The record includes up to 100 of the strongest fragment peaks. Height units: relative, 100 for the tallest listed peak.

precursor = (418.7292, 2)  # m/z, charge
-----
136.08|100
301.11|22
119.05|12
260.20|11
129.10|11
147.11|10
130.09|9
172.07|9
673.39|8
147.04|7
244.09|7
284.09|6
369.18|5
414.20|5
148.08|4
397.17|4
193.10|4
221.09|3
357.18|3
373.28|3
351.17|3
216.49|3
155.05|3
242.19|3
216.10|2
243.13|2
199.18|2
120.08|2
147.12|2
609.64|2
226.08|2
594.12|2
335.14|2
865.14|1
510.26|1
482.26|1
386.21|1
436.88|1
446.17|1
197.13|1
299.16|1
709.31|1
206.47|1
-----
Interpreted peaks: imm(Y) (136.08) | GNE internal (301.11) | y2 (260.20) | y1-H2O (129.10) | y1 (147.11) | y1-NH3 (130.09) | GN internal (172.07) | y6 (673.39) | NE internal (244.09) | GNEI internal (414.20) | a2 (193.10) | b2 (221.09) | NEI internal (357.18) | y3 (373.28) | y2-H2O (242.19) | NE-CO internal (216.10) | EI internal (243.13) | NE-H2O internal (226.08) | b3 (335.14)
Suggested sequence: YGNEILK
Match confidence: 99%
Chemical formula: C38H61N9O12; Measured neutral mass: 835.444 Da; Termini: one end was not made by the enzyme; Order not fixed by the main ion series: none

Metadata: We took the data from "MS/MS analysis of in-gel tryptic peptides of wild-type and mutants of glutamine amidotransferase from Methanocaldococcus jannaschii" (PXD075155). The sample is from Methanocaldococcus jannaschii. Recorded for this sample: material: purified recombinant glutamine amidotransferase, in-gel tryptic peptides; genotype: D110N substitution. The protein sample was treated with trypsin for digestion. MS used: Q Exactive HF.